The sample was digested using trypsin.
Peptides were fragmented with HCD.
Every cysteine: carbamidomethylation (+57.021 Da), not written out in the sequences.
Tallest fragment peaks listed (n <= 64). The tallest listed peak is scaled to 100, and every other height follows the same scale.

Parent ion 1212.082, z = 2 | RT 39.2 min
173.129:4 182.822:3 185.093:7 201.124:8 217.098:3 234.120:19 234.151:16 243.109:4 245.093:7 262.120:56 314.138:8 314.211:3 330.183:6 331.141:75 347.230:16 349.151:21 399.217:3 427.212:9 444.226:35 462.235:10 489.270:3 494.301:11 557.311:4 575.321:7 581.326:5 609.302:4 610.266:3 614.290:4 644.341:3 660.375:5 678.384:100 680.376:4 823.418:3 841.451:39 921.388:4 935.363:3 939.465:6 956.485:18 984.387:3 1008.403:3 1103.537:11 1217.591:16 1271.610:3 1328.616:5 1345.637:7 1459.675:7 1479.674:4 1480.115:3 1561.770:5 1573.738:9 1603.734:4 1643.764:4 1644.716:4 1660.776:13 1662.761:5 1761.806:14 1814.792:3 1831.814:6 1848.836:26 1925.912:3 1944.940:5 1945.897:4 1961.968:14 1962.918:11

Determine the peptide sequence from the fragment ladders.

In neutral form, the 2+ precursor at m/z 1212.082 has a mass of 2422.149 Da.

y series | from C-terminus | start H2O + H+ (19.018):
y? 347.230: +328.212 = a gap that this step does not resolve
y? 494.301: +147.071 = F
y? 581.326: +87.025 = S
y? 678.384: +97.058 = P
y? 841.451: +163.067 = Y
y? 956.485: +115.034 = D
y? 1103.537: +147.052 = F
y? 1217.591: +114.054 = N
y? 1345.637: +128.046 = Q
y? 1459.675: +114.038 = N
y? 1573.738: +114.063 = N
y? 1660.776: +87.038 = S
y? 1761.806: +101.030 = T
y? 1848.836: +87.030 = S
Last y -> MH+ (whole peptide): 574.32 = a gap that this step does not resolve

For the b series, read from the N-terminus and start from a proton (1.007):
b2 262.120: +261.113 = a gap consistent with F + N
b3 349.151: +87.031 = S
b4 462.235: +113.084 = L/I
b5 575.321: +113.086 = L/I

Sequence with mass gaps: <gap 261.113>SLLSTSNNQNFDYPSF<gap 328.212>. L stands for leucine or isoleucine, which have the same mass.

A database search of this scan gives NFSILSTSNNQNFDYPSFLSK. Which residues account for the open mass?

Gap 261.113 -> NF (261.111)
Gap 328.212 -> LSK (328.211)
Total: 2422.144 Da calculated, 2422.149 Da from the precursor.

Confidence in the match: secure, 99%
Assigned peaks: 678.384 [y6]; 331.141 [b3-H2O]; 262.120 [b2]; 841.451 [y7]; 444.226 [b4-H2O]; 1848.836 [y16]; 349.151 [b3]; 234.120 [a2]; 956.485 [y8]; 1217.591 [y10]; 347.230 [y3]; 1761.806 [y15]; 1660.776 [y14]; 494.301 [y4]; 1103.537 [y9]; 462.235 [b4]; 1573.738 [y13]; 201.124 [SI internal]; 1345.637 [y11]; 185.093 [PS internal]; 1459.675 [y12]; 245.093 [b2-NH3]; 575.321 [b5]; 1831.814 [y16-NH3]; 581.326 [y5]; 660.375 [y6-H2O]; 1328.616 [y11-NH3]; 1643.764 [y14-NH3]; 609.302 [y10^2]; 173.129 [SI-CO internal]; 557.311 [b5-H2O]; 243.109 [NQ internal]; 823.418 [y7-H2O]; 314.211 [SIL internal]; 644.341 [b6-H2O]